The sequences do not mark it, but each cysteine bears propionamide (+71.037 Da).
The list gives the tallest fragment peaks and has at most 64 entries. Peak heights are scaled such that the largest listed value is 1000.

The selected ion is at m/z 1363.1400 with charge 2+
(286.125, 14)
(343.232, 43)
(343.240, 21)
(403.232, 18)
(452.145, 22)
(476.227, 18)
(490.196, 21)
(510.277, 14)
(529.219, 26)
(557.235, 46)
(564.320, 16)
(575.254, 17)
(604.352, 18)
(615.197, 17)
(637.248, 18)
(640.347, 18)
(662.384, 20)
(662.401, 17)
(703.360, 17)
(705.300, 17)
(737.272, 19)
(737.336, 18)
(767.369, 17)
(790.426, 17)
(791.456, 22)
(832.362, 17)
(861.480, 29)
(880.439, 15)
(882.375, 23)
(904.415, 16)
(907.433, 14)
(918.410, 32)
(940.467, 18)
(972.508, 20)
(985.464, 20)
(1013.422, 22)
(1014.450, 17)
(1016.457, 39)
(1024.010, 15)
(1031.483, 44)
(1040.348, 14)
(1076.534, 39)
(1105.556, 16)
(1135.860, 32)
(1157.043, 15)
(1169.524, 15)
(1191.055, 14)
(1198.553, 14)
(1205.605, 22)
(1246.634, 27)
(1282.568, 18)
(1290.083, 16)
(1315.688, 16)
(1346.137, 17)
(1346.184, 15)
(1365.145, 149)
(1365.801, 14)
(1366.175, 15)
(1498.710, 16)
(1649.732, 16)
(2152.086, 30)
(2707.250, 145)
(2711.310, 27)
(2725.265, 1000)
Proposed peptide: FVVYEEDMFSDQNFLAQATFPVK
Assignment confidence: highly likely, 90%
Modified residues: none | Theoretical neutral mass: 2724.2782 Da | Precursor mass error: -4.7 ppm | Explained intensity: 45% | Bonds covered: 5 of 22 | Protein's organism: Homo sapiens | Precursor neutral mass: 2724.265 Da
What each peak is:
y3	343.232
y6	662.384
y8	861.480
b7	882.375
b8	1013.422
prec	2725.265

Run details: The sample was obtained from Homo sapiens. Sample conditions: material: cerebral cortex; clinical group: Alzheimer disease; extract: sarkosyl-insoluble fraction. Digestion: trypsin. The instrument was timsTOF Pro.